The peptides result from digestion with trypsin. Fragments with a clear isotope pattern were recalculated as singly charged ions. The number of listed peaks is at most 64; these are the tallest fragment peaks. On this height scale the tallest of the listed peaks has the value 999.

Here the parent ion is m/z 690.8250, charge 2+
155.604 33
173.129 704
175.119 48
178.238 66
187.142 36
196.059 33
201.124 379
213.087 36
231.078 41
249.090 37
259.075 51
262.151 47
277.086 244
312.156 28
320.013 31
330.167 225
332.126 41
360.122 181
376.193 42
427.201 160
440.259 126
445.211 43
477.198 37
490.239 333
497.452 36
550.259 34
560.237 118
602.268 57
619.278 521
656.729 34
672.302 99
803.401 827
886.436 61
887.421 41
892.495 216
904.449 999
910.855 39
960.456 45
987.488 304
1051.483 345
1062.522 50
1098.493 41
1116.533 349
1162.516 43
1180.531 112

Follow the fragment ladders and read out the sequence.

The precursor has m/z 690.8250 and charge 2+, which gives a neutral mass of 1379.635 Da.

From the C-terminus, the y series, with water plus one proton (19.018) as its origin:
y1 175.119: +156.101 = R
y2 262.151: +87.032 = S
y3 376.193: +114.042 = N
y4 490.239: +114.046 = N
y5 619.278: +129.039 = E
y7 803.401: +184.123 = a gap consistent with A + L/I
y8 904.449: +101.048 = T
y9 1051.483: +147.034 = M(+15.99)
y10 1180.531: +129.048 = E
Remainder from the last y ion to MH+: 200.11 = a gap consistent with L/I + S, or T + V

b series read N-terminus first; origin at a proton (1.007):
b2 201.124: +200.117 = a gap consistent with L/I + S, or T + V
b3 330.167: +129.043 = E
b4 477.198: +147.031 = M(+15.99)

Sequence with mass gaps: [200.117 Da]EM(+15.99)T[184.123 Da]ENNSR.

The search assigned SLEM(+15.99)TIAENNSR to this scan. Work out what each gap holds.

SL weighs 200.116, for the gap of 200.117.
IA weighs 184.121, for the gap of 184.123.
Calculated mass 1379.635 Da; observed 1379.635 Da.

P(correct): 0.99
Assignments: 173.13 is a2; 175.12 is y1; 201.12 is b2; 231.08 is internal-M(+15.99)T-H2O; 249.09 is internal-M(+15.99)T; 259.08 is internal-EM(+15.99)-H2O; 262.15 is y2; 277.09 is internal-EM(+15.99); 312.16 is b3-H2O; 330.17 is b3; 376.19 is y3; 477.20 is b4; 490.24 is y4; 560.24 is b5-H2O; 619.28 is y5; 672.30 is y6-H2O; 803.40 is y7; 886.44 is y8-H2O; 887.42 is y8-NH3; 904.45 is y8; 987.49 is y9-CH4SO; 1051.48 is y9; 1116.53 is y10-CH4SO; 1162.52 is y10-H2O; 1180.53 is y10